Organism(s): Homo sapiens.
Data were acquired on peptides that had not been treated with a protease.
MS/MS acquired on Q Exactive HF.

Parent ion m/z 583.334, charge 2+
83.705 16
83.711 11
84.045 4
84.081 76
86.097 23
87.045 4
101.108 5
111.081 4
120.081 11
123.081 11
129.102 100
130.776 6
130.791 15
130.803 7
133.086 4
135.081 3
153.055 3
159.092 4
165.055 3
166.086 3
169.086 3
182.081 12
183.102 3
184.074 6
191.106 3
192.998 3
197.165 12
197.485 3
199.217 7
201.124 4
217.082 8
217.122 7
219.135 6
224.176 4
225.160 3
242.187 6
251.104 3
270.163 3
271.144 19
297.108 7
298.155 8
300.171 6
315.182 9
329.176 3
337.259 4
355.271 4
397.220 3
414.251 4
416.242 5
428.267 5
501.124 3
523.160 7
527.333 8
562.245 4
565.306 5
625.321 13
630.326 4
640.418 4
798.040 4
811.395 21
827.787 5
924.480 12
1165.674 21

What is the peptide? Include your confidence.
{"KLIWKVTDY": 0.99}

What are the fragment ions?
mz,ion
84.081,imm. K-17
86.097,imm. L/I
101.108,a1
159.092,imm. W
182.081,y1
224.176,b2-18
225.160,b2-17
242.187,b2
297.108,y2
337.259,b3-18
355.271,b3
414.251,int(WKV)
428.267,int(IWK)
527.333,int(IWKV)
625.321,y5
811.395,y6
924.480,y7

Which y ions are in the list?
y1, y2, y5, y6 and y7.